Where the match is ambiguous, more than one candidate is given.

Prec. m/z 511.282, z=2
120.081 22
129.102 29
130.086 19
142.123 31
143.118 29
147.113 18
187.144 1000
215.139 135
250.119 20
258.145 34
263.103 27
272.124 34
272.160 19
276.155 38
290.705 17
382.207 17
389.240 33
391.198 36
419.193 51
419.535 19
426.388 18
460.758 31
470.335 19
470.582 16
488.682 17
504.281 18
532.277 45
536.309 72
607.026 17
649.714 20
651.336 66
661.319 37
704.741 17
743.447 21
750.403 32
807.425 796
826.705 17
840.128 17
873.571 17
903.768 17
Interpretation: TIGVDFLEK
Match confidence: 99%
Close rivals: none
Mods: none
Chemical formula: C47H76N10O15
Calculated monoisotopic mass: 1020.5492 Da
Species: Chlamydomonas reinhardtii
Measured neutral mass: 1020.549 Da
Fragment assignments: 120.081 [imm F] | 129.102 [y1-H2O] | 130.086 [y1-NH3] | 147.113 [y1] | 187.144 [a2] | 215.139 [b2] | 258.145 [y2-H2O] | 263.103 [internal DF] | 272.124 [internal GVD] | 272.160 [b3] | 276.155 [y2] | 389.240 [y3] | 419.193 [internal GVDF] | 460.758 [y8++] | 536.309 [y4] | 651.336 [y5] | 750.403 [y6] | 807.425 [y7]

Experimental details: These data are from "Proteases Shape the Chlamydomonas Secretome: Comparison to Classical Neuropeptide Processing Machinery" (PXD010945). Species of origin: Chlamydomonas reinhardtii. Proteins were subjected to digestion with trypsin. Spectra from Orbitrap Fusion.